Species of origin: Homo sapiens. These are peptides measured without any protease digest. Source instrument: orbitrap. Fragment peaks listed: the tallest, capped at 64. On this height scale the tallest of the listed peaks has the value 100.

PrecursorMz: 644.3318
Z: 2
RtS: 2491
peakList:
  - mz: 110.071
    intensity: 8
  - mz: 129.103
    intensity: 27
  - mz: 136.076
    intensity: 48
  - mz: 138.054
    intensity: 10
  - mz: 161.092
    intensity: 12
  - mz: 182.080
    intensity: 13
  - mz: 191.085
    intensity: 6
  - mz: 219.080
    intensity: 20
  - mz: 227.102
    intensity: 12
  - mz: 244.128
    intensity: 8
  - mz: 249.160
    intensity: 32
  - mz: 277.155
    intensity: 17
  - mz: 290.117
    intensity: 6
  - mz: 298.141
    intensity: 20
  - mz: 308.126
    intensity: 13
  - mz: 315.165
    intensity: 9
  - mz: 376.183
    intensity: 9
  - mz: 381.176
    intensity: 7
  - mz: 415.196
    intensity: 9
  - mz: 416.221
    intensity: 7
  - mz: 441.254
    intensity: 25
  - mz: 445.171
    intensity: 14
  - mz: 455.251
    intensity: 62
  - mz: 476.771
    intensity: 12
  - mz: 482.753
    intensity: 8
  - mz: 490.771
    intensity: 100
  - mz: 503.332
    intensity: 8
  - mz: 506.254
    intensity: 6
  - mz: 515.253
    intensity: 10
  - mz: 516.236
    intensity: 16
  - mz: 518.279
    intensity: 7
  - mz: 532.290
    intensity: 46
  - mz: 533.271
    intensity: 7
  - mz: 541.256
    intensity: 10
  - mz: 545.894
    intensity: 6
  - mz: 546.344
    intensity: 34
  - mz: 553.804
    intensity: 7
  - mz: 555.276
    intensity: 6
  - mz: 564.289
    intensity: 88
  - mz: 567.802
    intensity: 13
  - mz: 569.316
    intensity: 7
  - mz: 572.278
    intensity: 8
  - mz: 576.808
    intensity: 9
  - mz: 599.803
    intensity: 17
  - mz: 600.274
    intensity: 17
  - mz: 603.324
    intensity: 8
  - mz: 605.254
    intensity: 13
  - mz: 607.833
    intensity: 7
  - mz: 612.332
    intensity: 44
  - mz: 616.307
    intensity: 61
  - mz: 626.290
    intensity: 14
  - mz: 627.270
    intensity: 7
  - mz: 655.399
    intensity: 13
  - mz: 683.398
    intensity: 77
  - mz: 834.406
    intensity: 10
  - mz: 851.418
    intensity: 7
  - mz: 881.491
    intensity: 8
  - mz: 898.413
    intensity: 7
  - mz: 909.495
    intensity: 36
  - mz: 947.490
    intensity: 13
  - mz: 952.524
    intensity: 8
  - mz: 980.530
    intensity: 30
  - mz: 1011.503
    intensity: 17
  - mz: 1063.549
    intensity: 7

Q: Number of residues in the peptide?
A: Residue count: 11.

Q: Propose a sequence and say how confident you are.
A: YLLRHPEAM(+15.99)AA
Match confidence: confident, 99%

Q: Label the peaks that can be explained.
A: 110.07 (imm(H)), 136.08 (imm(Y)), 161.09 (y2), 191.09 (int(AM(+15.99)-CO)), 219.08 (int(AM(+15.99))), 227.10 (int(PE)), 244.13 (y3-CH4SO), 249.16 (a2), 277.16 (b2), 290.12 (y3-H2O), 298.14 (int(PEA)), 308.13 (y3), 315.17 (y4-CH4SO), 455.25 (b7++), 490.77 (b8++), 506.25 (y9++), 546.34 (b4), 555.28 (b9-H2O++), 564.29 (b9++), 599.80 (b10++), 605.25 (y6), 612.33 (precursor-CH4SO++), 655.40 (a5), 683.40 (b5), 898.41 (y8), 909.50 (b7), 980.53 (b8), 1011.50 (y9)